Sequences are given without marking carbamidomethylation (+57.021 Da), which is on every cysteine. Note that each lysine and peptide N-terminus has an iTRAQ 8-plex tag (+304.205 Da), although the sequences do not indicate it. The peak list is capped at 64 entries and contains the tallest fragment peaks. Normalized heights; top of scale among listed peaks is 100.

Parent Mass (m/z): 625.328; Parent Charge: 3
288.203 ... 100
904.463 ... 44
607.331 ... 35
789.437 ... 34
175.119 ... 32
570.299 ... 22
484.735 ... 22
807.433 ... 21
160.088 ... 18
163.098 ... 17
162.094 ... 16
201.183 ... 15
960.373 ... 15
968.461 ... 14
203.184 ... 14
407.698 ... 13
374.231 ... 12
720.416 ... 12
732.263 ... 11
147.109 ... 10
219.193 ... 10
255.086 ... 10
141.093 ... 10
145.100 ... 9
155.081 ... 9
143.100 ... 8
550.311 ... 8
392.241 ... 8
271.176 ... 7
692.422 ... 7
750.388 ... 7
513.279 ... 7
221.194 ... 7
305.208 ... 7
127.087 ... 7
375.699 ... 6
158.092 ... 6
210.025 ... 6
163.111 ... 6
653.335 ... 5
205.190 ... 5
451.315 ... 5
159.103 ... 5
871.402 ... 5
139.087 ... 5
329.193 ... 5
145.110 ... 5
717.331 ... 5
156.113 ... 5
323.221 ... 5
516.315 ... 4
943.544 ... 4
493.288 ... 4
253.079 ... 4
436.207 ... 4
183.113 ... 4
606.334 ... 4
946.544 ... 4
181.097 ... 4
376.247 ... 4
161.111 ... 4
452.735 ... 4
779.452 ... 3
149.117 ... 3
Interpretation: STGGISVPGPM[+15.9949]GPSGPR
Confidence: almost certain
PTMs: oxidation on M11 | Calculated mass: 1872.9671 Da | Matched intensity: 42% | Cleavages seen: 13 of 16 | From protein: Collagen alpha-1(I) chain (COL1A1, P02452) | Taxon: Homo sapiens | Observed mass: 1872.962 Da | Order taken from the database: S6-V7, P13-S14, G15-P16
Marked peaks: y10-CH4SO 904.46 | b4 607.33 | b6-H2O 789.44 | y1 175.12 | y6 570.30 | y10++ 484.74 | y10 968.46 | y8++ 407.70 | b5 720.42 | b3 550.31 | b1 392.24 | a5 692.42 | y8-CH4SO 750.39 | y5 513.28 | y8-CH4SO++ 375.70 | y1-NH3 158.09 | y7-CH4SO 653.34 | y9 871.40 | y3 329.19 | y7 717.33 | b2 493.29 | y9++ 436.21 | y10-CH4SO++ 452.74

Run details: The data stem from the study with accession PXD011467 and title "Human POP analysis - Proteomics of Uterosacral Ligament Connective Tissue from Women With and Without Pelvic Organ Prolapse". The sample under study is from Homo sapiens. Digestion enzyme: trypsin. The mass spectrometer used for acquisition was Q Exactive.